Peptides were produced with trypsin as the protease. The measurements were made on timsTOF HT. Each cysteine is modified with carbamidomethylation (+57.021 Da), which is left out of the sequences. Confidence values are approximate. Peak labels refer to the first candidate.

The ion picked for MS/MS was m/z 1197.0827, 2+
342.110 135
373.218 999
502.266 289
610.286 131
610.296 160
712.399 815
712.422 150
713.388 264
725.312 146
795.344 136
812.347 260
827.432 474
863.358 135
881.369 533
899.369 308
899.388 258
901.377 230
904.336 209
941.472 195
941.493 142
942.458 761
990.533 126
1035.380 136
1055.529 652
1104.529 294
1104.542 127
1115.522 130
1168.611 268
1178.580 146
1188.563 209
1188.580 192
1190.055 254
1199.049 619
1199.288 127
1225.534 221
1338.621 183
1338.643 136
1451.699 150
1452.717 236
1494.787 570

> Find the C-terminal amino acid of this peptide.
R = arginine.

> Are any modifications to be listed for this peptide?
No.

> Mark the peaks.
373.218,y3
502.266,y4
712.399,y6
827.432,y7
942.458,y8
1055.529,y9
1168.611,y10
1494.787,y13
610.286,b5
725.312,b6
812.347,b7
899.388,b8
1225.534,b11
1338.621,b12
1451.699,b13
881.369,b8-H2O
1188.563,prec-NH3 2+

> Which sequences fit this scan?
SVFFEDSSPQTLIDDPLEPTR - 0.99

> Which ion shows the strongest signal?
Ion: y3. m/z: 373.218. Corresponds to the last 3 residues (PTR), charge 1+.

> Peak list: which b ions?
b5, b6, b7, b8, b11, b12 and b13.